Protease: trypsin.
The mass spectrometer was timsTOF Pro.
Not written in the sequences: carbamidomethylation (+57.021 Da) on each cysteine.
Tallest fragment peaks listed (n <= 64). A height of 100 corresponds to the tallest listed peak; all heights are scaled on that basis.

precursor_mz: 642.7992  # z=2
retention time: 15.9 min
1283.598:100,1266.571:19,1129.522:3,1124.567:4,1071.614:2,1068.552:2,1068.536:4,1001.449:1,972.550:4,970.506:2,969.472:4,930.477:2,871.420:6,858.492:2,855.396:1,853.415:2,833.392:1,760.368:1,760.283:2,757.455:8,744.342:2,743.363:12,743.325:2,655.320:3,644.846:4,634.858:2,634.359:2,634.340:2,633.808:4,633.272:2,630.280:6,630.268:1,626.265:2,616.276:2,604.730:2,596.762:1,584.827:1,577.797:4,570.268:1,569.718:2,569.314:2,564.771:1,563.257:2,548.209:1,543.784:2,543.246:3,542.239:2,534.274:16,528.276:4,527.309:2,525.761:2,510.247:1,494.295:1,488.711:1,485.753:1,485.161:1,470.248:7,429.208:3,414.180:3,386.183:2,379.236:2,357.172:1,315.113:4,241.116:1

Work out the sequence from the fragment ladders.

Precursor record: m/z 642.7992 | charge 2+ | neutral mass 1283.584 Da.

y series, reading in from the C-terminus, initial value water plus a proton (19.018):
y(n) 470.248: +451.230 = an unresolved gap
y(n) 630.280: +160.032 = C(+57.02)
y(n) 743.363: +113.083 = L/I
y(n) 871.420: +128.057 = Q
y(n) 970.506: +99.086 = V
y(n) 1124.567: +154.061 = possibly G + P (order not shown)
What remains between the final y ion and the whole peptide (MH+)? 160.02 = C(+57.02)

b series read N-terminus first; origin at a proton (1.007):
b(n) 315.113: +314.106 = an unresolved gap
b(n) 414.180: +99.067 = V
b(n) 542.239: +128.059 = Q
b(n) 655.320: +113.081 = L/I
b(n) 1001.449: +346.129 = possibly C(+57.02) + W (order not shown)
Last b ion to whole peptide (MH+, less water): 265.13 = possibly H + Q (order not shown)

Between the cleavages of b 1001.449 and y 470.248, by the precursor mass: 186.10 = W

That gives C<gap 154.061>VQLCW<gap 265.13>; these steps do not settle the rest. Each L may be isoleucine.

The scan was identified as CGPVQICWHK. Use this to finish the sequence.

Gap 154.061 -> GP (154.074)
Gap 265.13 -> HK (265.154)
The whole peptide comes to 1283.590 Da, against 1283.584 measured.

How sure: 0.99
Fragment ions:
ion	m/z
b3	315.11
a4	386.18
b4	414.18
y3	470.25
y7++	485.75
y8-NH3++	525.76
y8++	534.27
b5	542.24
y4	630.28
precursor-H2O++	633.81
b6	655.32
y5	743.36
y6	871.42
y7	970.51
b8	1001.45
y9	1124.57